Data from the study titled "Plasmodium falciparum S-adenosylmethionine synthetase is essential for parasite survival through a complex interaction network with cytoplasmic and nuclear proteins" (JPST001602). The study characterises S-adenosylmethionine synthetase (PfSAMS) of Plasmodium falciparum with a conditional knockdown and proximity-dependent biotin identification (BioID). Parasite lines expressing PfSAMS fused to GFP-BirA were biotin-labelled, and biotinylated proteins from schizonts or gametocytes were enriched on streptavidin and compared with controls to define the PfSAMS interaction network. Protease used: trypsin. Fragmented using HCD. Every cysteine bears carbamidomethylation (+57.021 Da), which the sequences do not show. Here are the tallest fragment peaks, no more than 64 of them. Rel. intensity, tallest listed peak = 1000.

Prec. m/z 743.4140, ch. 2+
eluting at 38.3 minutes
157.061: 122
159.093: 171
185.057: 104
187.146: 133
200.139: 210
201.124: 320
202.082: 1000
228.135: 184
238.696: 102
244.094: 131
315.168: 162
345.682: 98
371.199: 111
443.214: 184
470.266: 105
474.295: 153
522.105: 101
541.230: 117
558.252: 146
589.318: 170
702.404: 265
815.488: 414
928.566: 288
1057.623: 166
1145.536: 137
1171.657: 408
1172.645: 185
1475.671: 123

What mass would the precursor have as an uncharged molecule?
That works out to 1484.813 Da: (m/z − 1.00728) × 2.

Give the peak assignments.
{"y4": 474.295, "y5 +D": 589.318, "y6 +I": 702.404, "y7 +I": 815.488, "y8 +I": 928.566, "y9 +E": 1057.623, "y10 +N": 1171.657, "b2 +SN": 202.082, "b3 +I": 315.168, "b5 +NE": 558.252, "b2-17": 185.057, "b5-17": 541.230, "int. NI-28": 200.139, "int. NI": 228.135, "int. NE": 244.094, "int. IDDV": 443.214}

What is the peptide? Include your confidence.
- SNINEIIIDDVIK	confident

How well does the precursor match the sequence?
With a calculated m/z of 743.4116, the error comes to +3.2 ppm.

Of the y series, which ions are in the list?
y4, y5, y6, y7, y8, y9 and y10.